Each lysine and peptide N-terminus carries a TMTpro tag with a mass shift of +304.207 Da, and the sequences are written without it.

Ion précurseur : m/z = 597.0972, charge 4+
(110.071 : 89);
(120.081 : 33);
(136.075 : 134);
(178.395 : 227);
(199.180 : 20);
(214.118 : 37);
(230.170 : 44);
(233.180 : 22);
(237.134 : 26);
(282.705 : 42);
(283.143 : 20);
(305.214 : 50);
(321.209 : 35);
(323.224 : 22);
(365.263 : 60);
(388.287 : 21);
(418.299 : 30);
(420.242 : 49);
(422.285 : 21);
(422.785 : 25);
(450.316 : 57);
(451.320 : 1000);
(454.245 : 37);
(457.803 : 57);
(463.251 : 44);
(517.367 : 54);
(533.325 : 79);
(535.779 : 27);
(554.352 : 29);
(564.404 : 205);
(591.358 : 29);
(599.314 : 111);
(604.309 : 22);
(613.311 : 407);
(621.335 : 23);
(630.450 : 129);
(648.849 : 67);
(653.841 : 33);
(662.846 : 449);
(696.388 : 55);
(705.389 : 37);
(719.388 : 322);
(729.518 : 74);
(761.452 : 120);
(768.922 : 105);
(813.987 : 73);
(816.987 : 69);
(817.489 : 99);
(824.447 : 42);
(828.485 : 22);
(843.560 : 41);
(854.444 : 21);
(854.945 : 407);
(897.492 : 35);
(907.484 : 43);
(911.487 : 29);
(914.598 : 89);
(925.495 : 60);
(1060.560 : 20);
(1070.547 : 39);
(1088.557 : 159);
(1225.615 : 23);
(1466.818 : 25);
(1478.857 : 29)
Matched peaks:
ion	m/z
y1 +K	451.320
y2 +I	564.404
y2^2+	282.705
b1 +D	420.242
b2 +L	533.325
b3 +Y	696.388
b4 +Q	824.447
b5 +T	925.495
b6 +Y	1088.557
b7 +H	1225.615
b7^2+	613.311
b8^2+ +V	662.846
b9^2+ +L	719.388
b10^2+ +V	768.922
b12^2+ +GD	854.945
b13^2+ +L	911.487
b5-H2O	907.484
b6-H2O	1070.547
b7-H2O^2+	604.309
b8-H2O^2+	653.841
a6	1060.560
internal HV	237.134
Imm-H	110.071
Imm-Y	136.075
whole tag	305.214
Rank 1: DLYQTYHVLVGDLIK, high, 99%
Chemical formula: C99[13C]14H179N21[15N]4O30
Calculated mass: 2384.3601 Da
Taxon: Saccharomyces cerevisiae
Precursor neutral mass: 2384.360 Da

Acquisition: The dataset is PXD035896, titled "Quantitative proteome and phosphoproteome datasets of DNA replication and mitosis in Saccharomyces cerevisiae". The origin of the sample is Saccharomyces cerevisiae. The study profiles proteome and phosphoproteome changes during S-phase progression and mitotic arrest in budding yeast. Triplicate cultures were synchronized in G1 with alpha factor and released into fresh medium (harvested at 30 and 40 min, early and late S-phase) or into nocodazole (harvested at 90 min, mitotic arrest). Samples were multiplexed with TMT isobaric tags. Recorded for this sample: strain: W303; material: cells; genotype: wild type; medium: YEPD (yeast extract, peptone, glucose); method: TMT isobaric labelling. The enzyme used for digestion was trypsin. Tandem mass spectra were obtained by HCD.